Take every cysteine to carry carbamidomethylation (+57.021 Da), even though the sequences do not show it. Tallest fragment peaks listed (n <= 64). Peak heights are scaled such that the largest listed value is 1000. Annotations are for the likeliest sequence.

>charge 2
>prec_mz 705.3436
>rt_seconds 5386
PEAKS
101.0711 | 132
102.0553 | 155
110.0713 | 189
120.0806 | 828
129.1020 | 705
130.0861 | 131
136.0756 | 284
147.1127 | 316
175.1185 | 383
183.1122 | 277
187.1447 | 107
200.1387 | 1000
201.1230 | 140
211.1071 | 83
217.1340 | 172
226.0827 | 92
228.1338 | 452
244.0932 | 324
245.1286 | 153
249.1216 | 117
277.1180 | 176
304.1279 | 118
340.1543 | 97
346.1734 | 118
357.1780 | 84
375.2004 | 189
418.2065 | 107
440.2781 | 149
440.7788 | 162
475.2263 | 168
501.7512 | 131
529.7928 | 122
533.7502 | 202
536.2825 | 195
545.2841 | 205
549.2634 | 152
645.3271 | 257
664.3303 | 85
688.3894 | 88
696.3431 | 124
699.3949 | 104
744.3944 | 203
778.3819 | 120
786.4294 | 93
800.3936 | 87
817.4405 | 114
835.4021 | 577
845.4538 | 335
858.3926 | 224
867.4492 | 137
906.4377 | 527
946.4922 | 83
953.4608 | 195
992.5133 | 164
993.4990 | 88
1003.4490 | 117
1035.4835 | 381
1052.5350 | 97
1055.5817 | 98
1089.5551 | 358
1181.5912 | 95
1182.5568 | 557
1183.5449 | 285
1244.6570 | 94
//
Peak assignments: [(175.1185, "y1"), (418.2065, "y3"), (664.3303, "y5"), (778.3819, "y7"), (835.4021, "y8"), (906.4377, "y9"), (1035.4835, "y10"), (1182.5568, "y11"), (228.1338, "b2"), (375.2004, "b3"), (211.1071, "b2-NH3"), (200.1387, "a2"), (696.3431, "precursor-H2O²⁺"), (101.0711, "Q immonium"), (102.0553, "E immonium"), (120.0806, "F immonium")]
Candidates:
1) NIFEAGGGFVQDR	near certain
Formula: C62H92N18O20; Monoisotopic mass: 1408.6735 Da; Error: -0.6 ppm; Protein's organism: Bacillus atrophaeus

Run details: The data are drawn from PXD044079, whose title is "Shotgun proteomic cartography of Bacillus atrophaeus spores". Taxon: Bacillus atrophaeus ATCC 9372. The sample: strain: ATCC 9372; material: spores; extract: SDS-PAGE single band, trypsin digest. Digestion protease: trypsin. Analysis was carried out on Q Exactive HF.